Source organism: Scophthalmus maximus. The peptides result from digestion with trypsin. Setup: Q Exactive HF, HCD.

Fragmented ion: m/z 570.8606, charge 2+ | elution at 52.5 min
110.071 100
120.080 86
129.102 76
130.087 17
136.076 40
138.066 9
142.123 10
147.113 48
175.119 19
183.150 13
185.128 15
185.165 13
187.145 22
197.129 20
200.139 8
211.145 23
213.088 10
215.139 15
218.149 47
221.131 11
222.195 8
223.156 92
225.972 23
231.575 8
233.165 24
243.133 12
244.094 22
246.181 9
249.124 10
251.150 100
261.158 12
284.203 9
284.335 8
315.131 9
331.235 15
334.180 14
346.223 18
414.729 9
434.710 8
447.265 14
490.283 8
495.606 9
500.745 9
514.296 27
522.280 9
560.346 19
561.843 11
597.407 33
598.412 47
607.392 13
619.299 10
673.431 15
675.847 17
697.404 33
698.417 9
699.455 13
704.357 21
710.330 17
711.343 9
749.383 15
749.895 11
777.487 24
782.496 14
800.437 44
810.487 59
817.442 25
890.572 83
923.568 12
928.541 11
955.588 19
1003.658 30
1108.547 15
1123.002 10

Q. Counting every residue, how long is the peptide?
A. 10 residues.

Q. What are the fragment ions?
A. 147.113 [y1 +K], 218.149 [y2 +A], 331.235 [y3 +I], 777.487 [y7], 890.572 [y8 +L], 1003.658 [y9 +L], 251.150 [b2 +HL], 697.404 [b6], 810.487 [b7 +L], 923.568 [b8 +I], 129.102 [y1-H2O], 130.087 [y1-NH3], 200.139 [y2-H2O], 346.223 [b3-H2O], 223.156 [a2], 782.496 [a7], 185.128 [IA internal], 110.071 [H immonium], 136.076 [Y immonium]

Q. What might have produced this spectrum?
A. HLLGLYLIAK
ID confidence: 0.99

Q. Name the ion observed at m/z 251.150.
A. m/z 251.150 corresponds to b2, i.e. the first 2 residues (HL), charge 1+.